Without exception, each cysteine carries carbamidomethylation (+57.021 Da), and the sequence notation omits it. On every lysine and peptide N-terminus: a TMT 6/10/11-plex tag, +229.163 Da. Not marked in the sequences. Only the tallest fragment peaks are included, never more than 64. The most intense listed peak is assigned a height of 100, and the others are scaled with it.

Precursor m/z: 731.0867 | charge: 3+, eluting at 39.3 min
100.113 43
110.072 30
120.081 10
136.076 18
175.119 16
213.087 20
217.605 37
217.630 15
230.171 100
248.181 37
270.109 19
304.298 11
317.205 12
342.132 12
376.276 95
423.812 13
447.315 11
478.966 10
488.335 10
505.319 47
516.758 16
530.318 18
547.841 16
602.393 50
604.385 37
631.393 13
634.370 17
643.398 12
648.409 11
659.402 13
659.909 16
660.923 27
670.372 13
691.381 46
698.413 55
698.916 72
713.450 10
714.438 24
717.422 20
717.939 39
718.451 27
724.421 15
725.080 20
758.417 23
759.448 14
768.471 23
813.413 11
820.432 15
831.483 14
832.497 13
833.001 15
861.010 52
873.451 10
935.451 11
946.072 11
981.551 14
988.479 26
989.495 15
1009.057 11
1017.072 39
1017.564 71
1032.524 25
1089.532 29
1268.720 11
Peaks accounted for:
- y1 +K, 376.28
- y3 2+ +IK, 423.81
- y4 2+ +E, 488.34
- y6 2+ +VE, 602.39
- y7 2+ +D, 659.91
- y8 2+ +D, 717.42
- y10 2+ +ID, 831.48
- b1 +S, 317.21
- b3 +NV, 530.32
- b4 +I, 643.40
- b5 +D, 758.42
- b6 +D, 873.45
- b7 +D, 988.48
- precursor-H2O 3+, 725.08
- tag ion, 230.17
Candidate peptides:
  SNVIDDDVEEIKK (0.99)
Formula: C87[13C]12H166N19[15N]3O32
Precursor error: +1.4 ppm
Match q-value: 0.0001
Observed mass: 2190.238 Da

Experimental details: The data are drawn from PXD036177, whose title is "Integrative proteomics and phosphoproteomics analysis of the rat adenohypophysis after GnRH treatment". Sample species: Rattus norvegicus. Peptides were generated by digestion with trypsin. Spectra were recorded on Q Exactive HF using HCD fragmentation.